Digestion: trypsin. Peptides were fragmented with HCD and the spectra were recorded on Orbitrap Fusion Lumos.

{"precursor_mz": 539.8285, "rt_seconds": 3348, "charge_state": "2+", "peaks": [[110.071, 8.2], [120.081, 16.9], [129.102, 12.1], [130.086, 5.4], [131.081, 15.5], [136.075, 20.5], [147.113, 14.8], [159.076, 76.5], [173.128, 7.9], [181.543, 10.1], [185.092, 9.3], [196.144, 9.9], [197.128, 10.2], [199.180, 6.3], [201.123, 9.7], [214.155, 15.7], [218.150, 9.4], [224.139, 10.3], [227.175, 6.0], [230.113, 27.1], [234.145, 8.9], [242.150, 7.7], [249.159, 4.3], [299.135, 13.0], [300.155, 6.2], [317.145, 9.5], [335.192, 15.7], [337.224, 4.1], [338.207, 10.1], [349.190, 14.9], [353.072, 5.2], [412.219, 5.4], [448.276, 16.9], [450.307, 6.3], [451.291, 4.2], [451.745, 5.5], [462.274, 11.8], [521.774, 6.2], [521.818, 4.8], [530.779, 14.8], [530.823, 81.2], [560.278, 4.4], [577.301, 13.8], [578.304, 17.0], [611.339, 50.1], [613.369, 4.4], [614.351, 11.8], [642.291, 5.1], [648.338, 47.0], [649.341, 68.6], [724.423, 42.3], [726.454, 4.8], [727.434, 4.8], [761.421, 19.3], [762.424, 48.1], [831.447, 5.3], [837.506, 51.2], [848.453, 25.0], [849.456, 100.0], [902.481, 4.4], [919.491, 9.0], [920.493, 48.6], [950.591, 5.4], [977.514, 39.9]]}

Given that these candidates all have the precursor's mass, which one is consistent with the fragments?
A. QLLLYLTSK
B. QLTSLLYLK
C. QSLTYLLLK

Choose A, QLLLYLTSK. Series b and y, matched ions: 9 for A, 4 for B and 2 for C.

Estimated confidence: near certain, 99%
Interpreted peaks:
129.102 → y1-H2O
130.086 → y1-NH3
136.075 → imm(Y)
147.113 → y1
214.155 → a2
224.139 → b2-H2O
234.145 → y2
242.150 → b2
335.192 → y3
337.224 → b3-H2O
338.207 → b3-NH3
448.276 → y4
450.307 → b4-H2O
451.291 → b4-NH3
530.823 → precursor-H2O 2+
611.339 → y5
613.369 → b5-H2O
614.351 → b5-NH3
724.423 → y6
726.454 → b6-H2O
727.434 → b6-NH3
837.506 → y7
950.591 → y8